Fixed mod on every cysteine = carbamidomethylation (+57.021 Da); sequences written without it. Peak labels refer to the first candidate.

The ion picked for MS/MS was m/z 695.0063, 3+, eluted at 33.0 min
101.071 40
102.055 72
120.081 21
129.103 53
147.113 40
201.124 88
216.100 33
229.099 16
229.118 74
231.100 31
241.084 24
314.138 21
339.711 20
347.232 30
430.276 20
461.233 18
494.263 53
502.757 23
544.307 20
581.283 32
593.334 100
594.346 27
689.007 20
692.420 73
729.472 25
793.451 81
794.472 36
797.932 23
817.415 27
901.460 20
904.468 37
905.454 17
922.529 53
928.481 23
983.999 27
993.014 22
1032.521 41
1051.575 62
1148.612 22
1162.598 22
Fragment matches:
- y1 +K, 147.11
- y3 +SL, 347.23
- y4 +M(ox), 494.26
- y5 +V, 593.33
- y7 +TV, 793.45
- b2 +VE, 229.12
- y1-H2O, 129.10
- a2, 201.12
- prec-H2O^3, 689.01
- immonium Q, 101.07
- immonium E, 102.06
Best hit: VEEKTTESQEETVVM(ox)SLK
Confidence: 90%
Modifications: oxidation on M15
Monoisotopic mass: 2082.0038 Da
Error: -3.2 ppm
Explained intensity: 44%
Cleavages seen: 6 of 17

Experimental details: Species: Homo sapiens. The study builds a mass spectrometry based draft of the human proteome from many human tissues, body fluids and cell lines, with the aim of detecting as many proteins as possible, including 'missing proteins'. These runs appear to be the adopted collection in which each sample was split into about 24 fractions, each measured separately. Ions fragmented via HCD.